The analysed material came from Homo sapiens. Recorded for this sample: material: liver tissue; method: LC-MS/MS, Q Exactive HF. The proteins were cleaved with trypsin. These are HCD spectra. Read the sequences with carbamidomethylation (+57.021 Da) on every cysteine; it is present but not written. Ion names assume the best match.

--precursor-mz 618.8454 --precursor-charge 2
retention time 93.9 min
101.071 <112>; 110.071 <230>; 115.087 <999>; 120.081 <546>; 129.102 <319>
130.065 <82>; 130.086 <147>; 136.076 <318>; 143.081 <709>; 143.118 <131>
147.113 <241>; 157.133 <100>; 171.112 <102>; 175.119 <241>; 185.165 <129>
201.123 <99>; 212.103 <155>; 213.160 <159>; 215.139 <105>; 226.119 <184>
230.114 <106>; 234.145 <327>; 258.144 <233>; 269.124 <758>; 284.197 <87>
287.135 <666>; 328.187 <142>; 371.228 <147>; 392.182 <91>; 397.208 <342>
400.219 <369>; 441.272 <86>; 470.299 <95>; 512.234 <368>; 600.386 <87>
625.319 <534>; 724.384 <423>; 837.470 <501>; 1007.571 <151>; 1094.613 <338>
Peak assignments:
y1 +K 147.113
y2 +S 234.145
y3 +Y 397.208
y4 +D 512.234
y5 +L 625.319
y6 +V 724.384
y7 +L 837.470
y9 +GL 1007.571
y10 +S 1094.613
b1 +(carb)-V 143.081
b2 +S 230.114
b3 +G 287.135
b4 +L 400.219
y1-H2O 129.102
y1-NH3 130.086
b2-H2O 212.103
b3-H2O 269.124
a1 115.087
int GL-CO 143.118
int GL 171.112
int LV-CO 185.165
int LV 213.160
int SGL 258.144
int GLL 284.197
int VLD 328.187
int SGLL 371.228
int LDY 392.182
int LVLD 441.272
Imm-Y 136.076
Best candidate: (carb)-VSGLLVLDYSK
Chance of being right: 99%
PTMs: carbamylation on the N-terminus | Precursor error: +0.1 ppm | Intensity explained: 83% | Backbone bonds with an ion: 10 of 10 | Observed mass: 1235.676 Da